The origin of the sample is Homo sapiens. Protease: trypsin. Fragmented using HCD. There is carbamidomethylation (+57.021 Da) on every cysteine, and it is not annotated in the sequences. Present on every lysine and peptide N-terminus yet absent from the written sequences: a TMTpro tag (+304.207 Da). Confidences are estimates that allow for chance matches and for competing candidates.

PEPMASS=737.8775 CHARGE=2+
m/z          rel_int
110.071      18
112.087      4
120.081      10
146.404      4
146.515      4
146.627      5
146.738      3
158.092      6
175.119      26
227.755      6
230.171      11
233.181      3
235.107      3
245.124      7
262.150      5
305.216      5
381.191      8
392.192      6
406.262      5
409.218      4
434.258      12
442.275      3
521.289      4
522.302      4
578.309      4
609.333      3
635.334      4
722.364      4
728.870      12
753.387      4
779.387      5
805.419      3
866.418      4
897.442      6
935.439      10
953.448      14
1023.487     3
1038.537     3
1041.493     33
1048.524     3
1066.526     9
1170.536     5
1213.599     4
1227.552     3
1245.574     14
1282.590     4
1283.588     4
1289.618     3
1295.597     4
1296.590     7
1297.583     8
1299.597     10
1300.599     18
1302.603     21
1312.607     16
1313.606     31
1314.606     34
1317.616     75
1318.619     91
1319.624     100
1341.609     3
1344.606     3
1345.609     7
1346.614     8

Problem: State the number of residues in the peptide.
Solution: 12 residues long.

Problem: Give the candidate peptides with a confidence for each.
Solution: {"ESGGSGSSLFSR": 0.99}

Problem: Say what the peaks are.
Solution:
  112.09 immonium R-NH3
  120.08 immonium F
  158.09 y(1)-NH3
  175.12 y(1)
  245.12 y(2)-NH3
  262.15 y(2)
  305.22 whole tag
  392.19 y(3)-NH3
  406.26 a(1)
  409.22 y(3)
  434.26 b(1)
  521.29 b(2)
  522.30 y(4)
  578.31 b(3)
  609.33 y(5)
  635.33 b(4)
  722.36 b(5)
  728.87 prec-H2O 2+
  753.39 y(7)
  779.39 b(6)
  866.42 b(7)
  897.44 y(9)
  935.44 b(8)-H2O
  953.45 b(8)
  1023.49 y(11)-H2O
  1038.54 a(9)
  1041.49 y(11)
  1048.52 b(9)-H2O
  1066.53 b(9)
  1213.60 b(10)

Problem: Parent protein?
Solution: Monocarboxylate transporter 10 (SLC16A10, Q8TF71), residues 262 to 273.